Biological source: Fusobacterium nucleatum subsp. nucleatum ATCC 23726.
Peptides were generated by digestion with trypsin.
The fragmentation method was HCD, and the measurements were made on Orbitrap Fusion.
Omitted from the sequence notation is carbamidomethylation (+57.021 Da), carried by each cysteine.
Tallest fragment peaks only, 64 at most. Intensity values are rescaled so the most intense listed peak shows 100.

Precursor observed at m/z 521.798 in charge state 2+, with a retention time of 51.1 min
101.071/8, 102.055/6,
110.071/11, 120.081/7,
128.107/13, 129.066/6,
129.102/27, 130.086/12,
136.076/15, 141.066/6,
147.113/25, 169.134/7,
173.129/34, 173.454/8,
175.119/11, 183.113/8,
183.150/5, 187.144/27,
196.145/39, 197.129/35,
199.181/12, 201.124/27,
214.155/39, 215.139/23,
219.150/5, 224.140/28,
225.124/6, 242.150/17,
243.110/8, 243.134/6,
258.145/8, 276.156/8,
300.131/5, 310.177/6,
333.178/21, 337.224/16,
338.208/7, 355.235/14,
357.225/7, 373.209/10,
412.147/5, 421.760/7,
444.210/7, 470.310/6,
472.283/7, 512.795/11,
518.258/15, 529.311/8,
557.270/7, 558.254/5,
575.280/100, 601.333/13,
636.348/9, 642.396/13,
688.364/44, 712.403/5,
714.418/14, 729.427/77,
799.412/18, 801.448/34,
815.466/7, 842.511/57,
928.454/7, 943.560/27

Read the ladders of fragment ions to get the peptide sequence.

A precursor at m/z 521.798 with charge 2+ means a neutral mass of 1041.581 Da.

y series (read from the C-terminus; start 19.018, water plus a proton):
y1 147.113: +128.095 = K
y2 276.156: +129.043 = E
y3 333.178: +57.022 = G
y5 518.258: +185.080 = a gap that fits A + N, or G + Q (order open)
y6 575.280: +57.022 = G
y7 688.364: +113.084 = L/I
y8 801.448: +113.084 = L/I
What is left from the last y ion to MH+: 241.14 = a gap that fits L/I + Q (order open)

b-ion series, N-terminus onward, starting at 1.007 (a proton):
b2 242.150: +241.143 = a gap that fits L/I + Q (order open)
b3 355.235: +113.085 = L/I

That gives <gap 241.143>LLG<gap 185.080>GEK; these steps do not settle the rest. L = Leu or Ile.

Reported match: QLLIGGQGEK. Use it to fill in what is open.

- QL: calculated 241.143, observed 241.143
- GQ: calculated 185.080, observed 185.080
The whole peptide comes to 1041.582 Da, against 1041.581 measured.

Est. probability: 0.99
Annotation: y1 = 147.113, y2 = 276.156, y3 = 333.178, y5 = 518.258, y6 = 575.280, y7 = 688.364, y8 = 801.448, b2 = 242.150, b3 = 355.235, y1-H2O = 129.102, y1-NH3 = 130.086, y2-H2O = 258.145, y4-NH3 = 444.210, y6-H2O = 557.270, y6-NH3 = 558.254, b2-H2O = 224.140, b2-NH3 = 225.124, b3-H2O = 337.224, b3-NH3 = 338.208, a1 = 101.071, a2 = 214.155, precursor-H2O²⁺ = 512.795, int GGQ = 243.110, int GGQG = 300.131, imm E = 102.055
Further peaks fit a co-eluting peptide: VTISLRPEK, 2+, precursor 521.82. Ions: b2 = 201.124, y3 = 373.209, y4 = 529.311, y5 = 642.396, y6 = 729.427, y7 = 842.511, y8 = 943.560